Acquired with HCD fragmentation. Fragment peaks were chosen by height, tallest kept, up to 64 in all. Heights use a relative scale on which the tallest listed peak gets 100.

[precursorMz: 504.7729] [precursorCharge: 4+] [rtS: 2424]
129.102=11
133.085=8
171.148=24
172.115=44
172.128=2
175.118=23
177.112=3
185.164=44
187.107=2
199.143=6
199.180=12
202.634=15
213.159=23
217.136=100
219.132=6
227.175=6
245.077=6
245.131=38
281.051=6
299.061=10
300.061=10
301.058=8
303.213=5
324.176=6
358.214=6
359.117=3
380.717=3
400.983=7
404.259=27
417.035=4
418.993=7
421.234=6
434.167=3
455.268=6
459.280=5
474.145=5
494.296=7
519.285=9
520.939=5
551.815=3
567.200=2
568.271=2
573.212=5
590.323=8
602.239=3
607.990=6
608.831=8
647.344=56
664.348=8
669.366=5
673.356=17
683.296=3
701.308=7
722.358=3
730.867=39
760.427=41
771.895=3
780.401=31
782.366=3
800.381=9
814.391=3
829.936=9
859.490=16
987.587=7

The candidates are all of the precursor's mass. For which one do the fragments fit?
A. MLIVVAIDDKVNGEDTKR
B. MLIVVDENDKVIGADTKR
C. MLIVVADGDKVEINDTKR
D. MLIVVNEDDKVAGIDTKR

Answer: B

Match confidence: very high
Ions assigned: a_2 (217.14), y_6 (647.34), internal IV-CO (185.16), y_7 (760.43), y_13²⁺ (730.87), b_2 (245.13), y_14²⁺ (780.40), y_3 (404.26), internal VV-CO (171.15), y_1 (175.12), internal IV (213.16), y_12²⁺ (673.36), y_8 (859.49), y_3²⁺ (202.63), internal LI-CO (199.18), y_4 (519.29), y_15²⁺ (829.94), y_11²⁺ (608.83), y_12-H2O²⁺ (664.35), y_5 (590.32), y_9 (987.59), y_9²⁺ (494.30), b_3 (358.21), y_6²⁺ (324.18), internal LI (227.18), internal VV (199.14), internal DE (245.08), y_2 (303.21), internal DEND (474.15), y_13-NH3²⁺ (722.36), internal DEN (359.12), y_7²⁺ (380.72), y_10²⁺ (551.82), y_14-NH3²⁺ (771.90)